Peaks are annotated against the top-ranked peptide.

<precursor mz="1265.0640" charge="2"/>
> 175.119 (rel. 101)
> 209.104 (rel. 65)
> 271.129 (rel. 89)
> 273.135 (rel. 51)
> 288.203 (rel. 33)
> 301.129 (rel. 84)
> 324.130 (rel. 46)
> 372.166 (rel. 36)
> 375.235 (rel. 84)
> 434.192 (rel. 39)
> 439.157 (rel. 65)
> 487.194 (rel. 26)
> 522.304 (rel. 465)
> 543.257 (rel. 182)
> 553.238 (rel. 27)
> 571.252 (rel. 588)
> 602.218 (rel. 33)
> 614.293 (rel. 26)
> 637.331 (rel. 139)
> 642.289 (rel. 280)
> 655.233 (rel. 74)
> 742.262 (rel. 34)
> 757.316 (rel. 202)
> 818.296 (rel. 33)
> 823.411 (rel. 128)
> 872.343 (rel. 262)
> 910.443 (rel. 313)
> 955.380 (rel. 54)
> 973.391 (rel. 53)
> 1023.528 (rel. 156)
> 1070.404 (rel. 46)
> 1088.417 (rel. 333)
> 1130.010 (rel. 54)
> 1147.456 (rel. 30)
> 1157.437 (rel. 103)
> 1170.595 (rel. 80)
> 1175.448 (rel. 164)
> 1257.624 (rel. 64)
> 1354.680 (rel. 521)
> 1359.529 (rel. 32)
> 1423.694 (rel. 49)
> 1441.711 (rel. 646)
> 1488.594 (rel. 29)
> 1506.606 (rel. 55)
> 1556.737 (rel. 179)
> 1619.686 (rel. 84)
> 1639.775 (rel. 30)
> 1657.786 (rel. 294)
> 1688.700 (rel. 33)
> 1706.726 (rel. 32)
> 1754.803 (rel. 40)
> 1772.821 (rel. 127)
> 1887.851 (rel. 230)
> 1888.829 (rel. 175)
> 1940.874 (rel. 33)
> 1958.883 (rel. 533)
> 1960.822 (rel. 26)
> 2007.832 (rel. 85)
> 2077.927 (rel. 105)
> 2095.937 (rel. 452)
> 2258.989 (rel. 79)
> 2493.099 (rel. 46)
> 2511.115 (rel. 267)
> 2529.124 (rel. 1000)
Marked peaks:
175.12	y_1
288.20	y_2
375.24	y_3
522.30	y_4
637.33	y_5
823.41	y_6
910.44	y_7
1023.53	y_8
1170.60	y_9
1257.62	y_10
1354.68	y_11
1441.71	y_12
1556.74	y_13
1657.79	y_14
1772.82	y_15
1887.85	y_16
1958.88	y_17
2095.94	y_18
2258.99	y_19
1130.01	y_19^2+
271.13	b_2
434.19	b_3
571.25	b_4
642.29	b_5
757.32	b_6
872.34	b_7
973.39	b_8
1088.42	b_9
1175.45	b_10
1359.53	b_12
1506.61	b_13
1619.69	b_14
1706.73	b_15
2007.83	b_17
1423.69	y_12-H2O
1639.78	y_14-H2O
1754.80	y_15-H2O
1940.87	y_17-H2O
2077.93	y_18-H2O
553.24	b_4-H2O
955.38	b_8-H2O
1070.40	b_9-H2O
1157.44	b_10-H2O
1488.59	b_13-H2O
1688.70	b_15-H2O
543.26	a_4
614.29	a_5
1147.46	a_10
2529.12	precursor
209.10	internal-HA
273.14	internal-YH-CO
301.13	internal-YH
324.13	internal-HAD
372.17	internal-YHA
439.16	internal-HADD
487.19	internal-YHAD
ID: (fo)-IEYHADDTDSPSFLSWDFSLR
Conf.: 80%
Observed mass: 2528.113 Da

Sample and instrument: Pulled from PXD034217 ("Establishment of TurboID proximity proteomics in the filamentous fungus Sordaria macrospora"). organism=Sordaria macrospora. The study establishes TurboID-based proximity labeling (BioID) in the filamentous fungus Sordaria macrospora, using the STRIPAK complex interactor SCI1 as bait. Four biological replicates of a deletion strain complemented with SCI1-TurboID and four of a control strain expressing free TurboID were biotin-boosted, and biotinylated proteins were affinity-enriched and quantified label-free. Conditions of this sample: material: mycelium; medium: Sordaria Westergaard's medium with 50 nM biotin and 40 mg/L arginine; time: 4 days growth; treatment: biotin boost 10 µM, 30 min; extract: biotin affinity purification (Strep-Tactin). The peptides come from proteins digested with trypsin. MS/MS acquired on Q Exactive HF. Multiply charged fragments may be listed at their singly charged m/z, since the data were charge-deconvoluted.